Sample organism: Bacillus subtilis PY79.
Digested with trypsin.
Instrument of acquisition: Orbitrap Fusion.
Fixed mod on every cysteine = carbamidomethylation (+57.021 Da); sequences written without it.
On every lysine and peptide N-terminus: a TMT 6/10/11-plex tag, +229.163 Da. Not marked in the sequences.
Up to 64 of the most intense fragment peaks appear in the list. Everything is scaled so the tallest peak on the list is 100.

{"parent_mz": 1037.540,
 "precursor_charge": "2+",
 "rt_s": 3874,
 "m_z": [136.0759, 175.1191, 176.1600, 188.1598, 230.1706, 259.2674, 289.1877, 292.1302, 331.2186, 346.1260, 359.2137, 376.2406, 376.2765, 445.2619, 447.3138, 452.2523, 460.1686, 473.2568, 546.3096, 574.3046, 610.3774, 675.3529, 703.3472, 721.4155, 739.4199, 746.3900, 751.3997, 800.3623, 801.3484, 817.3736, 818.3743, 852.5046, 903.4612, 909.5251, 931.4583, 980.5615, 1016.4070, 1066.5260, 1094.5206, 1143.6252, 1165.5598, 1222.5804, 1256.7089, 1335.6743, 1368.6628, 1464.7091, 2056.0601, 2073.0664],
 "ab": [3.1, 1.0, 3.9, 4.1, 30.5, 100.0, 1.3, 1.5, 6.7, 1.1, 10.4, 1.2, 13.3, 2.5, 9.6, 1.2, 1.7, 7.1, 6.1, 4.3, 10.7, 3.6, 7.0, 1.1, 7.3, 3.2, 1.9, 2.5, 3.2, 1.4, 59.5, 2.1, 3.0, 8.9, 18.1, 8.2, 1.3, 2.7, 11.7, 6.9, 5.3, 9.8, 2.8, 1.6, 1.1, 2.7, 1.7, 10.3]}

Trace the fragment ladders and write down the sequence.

For precursor m/z 1037.540 and charge 2+: neutral mass 2073.065 Da.

Beginning at water plus a proton (19.018), read the y ions from the C-terminus:
y1 376.2765: +357.2587 = K(+229.16)
y2 447.3138: +71.0373 = A
y3 610.3774: +163.0636 = Y
y4 739.4199: +129.0425 = E
y5 852.5046: +113.0847 = L/I
y6 909.5251: +57.0205 = G
y7 980.5615: +71.0364 = A
y8 1143.6252: +163.0637 = Y
y9 1256.7089: +113.0837 = L/I
Whole peptide (MH+) minus the last y ion: 817.36 = residues not identified by this step

The b series is read from the N-terminus and starts from a proton (1.007):
b1 359.2137: +358.2064 = E with the terminal +229.16
b2 473.2568: +114.0431 = N
b3 574.3046: +101.0478 = T
b4 703.3472: +129.0426 = E
b5 818.3743: +115.0271 = D
b6 931.4583: +113.0840 = L/I
b7 1094.5206: +163.0623 = Y
b8 1165.5598: +71.0392 = A
b9 1222.5804: +57.0206 = G
b10 1335.6743: +113.0939 = L/I
b11 1464.7091: +129.0348 = E
From: last b ion; to: whole peptide (MH+ - H2O); difference: 591.35 = residues not identified by this step

The matched sequence, ENTEDIYAGIEYAK, has a theoretical mass of 2073.067 Da. Note that the steps do not separate L from I.

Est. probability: 0.99
Fragment annotation: [(136.0759, "immonium Y"), (230.1706, "intact tag"), (292.1302, "int YAG"), (331.2186, "a1"), (346.1260, "int TED"), (359.2137, "b1"), (376.2765, "y1"), (445.2619, "a2"), (447.3138, "y2"), (460.1686, "int NTED"), (473.2568, "b2"), (546.3096, "a3"), (574.3046, "b3"), (610.3774, "y3"), (675.3529, "a4"), (703.3472, "b4"), (721.4155, "y4-H2O"), (739.4199, "y4"), (800.3623, "b5-H2O"), (801.3484, "b5-NH3"), (818.3743, "b5"), (852.5046, "y5"), (903.4612, "a6"), (909.5251, "y6"), (931.4583, "b6"), (980.5615, "y7"), (1066.5260, "a7"), (1094.5206, "b7"), (1143.6252, "y8"), (1165.5598, "b8"), (1222.5804, "b9"), (1256.7089, "y9"), (1335.6743, "b10"), (1464.7091, "b11")]